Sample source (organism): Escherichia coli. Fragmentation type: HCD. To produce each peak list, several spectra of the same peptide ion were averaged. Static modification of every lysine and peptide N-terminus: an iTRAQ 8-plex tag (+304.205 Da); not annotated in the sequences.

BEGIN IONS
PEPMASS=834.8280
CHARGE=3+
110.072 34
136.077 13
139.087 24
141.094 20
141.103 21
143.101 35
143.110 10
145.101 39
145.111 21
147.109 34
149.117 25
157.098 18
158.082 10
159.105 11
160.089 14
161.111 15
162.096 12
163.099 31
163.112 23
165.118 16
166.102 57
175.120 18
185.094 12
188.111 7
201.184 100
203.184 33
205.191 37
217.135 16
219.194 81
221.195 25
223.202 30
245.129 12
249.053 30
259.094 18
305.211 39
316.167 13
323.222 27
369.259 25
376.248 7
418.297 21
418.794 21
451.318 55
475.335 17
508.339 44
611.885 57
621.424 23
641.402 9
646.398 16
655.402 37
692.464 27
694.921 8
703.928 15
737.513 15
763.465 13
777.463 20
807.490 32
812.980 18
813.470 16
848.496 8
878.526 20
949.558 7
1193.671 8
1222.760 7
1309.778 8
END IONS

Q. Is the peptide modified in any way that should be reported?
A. Yes. What should be reported: deamidation on N12.

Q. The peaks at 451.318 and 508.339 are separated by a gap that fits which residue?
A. The distance between the peaks is 57.021, which fits the residue mass of glycine (G), 57.021.

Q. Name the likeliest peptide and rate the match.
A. KVLTGDSPFAAN[Deamidated]ALGK
Posterior probability: 99%
Could also be: none found

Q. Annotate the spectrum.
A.
ion	m/z
intact tag	305.211
int. PFA	316.167
b1^2+	369.259
b2^2+	418.794
y1	451.318
b3^2+	475.335
y2	508.339
b6^2+	611.885
y3	621.424
b7-H2O^2+	646.398
b7^2+	655.402
y4	692.464
b8-H2O^2+	694.921
b8^2+	703.928
b1	737.513
b9^2+	777.463
y5	807.490
b10^2+	812.980
b10^2+ 13C	813.470
b11^2+	848.496
y6	878.526
y7	949.558
y9	1193.671
b6	1222.760
b7	1309.778

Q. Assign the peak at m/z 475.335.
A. The ion b3^2+ gives the peak at m/z 475.335; it corresponds to the first 3 residues (KVL), charge 2+.

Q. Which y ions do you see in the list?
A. y1, y2, y3, y4, y5, y6, y7 and y9.

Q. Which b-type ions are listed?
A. b1, b2, b3, b6, b7, b8, b9, b10 and b11.